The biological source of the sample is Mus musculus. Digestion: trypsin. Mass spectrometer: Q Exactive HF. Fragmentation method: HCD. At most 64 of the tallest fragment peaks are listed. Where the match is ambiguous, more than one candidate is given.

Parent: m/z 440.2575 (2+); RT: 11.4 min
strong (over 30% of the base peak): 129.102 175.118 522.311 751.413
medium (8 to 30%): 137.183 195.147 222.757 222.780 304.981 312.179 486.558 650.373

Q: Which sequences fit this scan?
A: KTQPLHR
Posterior probability: 99%

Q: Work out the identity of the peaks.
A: 175.118 (y1), 312.179 (y2), 522.311 (y4), 650.373 (y5), 751.413 (y6)

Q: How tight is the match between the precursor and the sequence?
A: The expected m/z is 440.2616, making the error -9.3 ppm.

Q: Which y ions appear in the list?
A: y1, y2, y4, y5 and y6.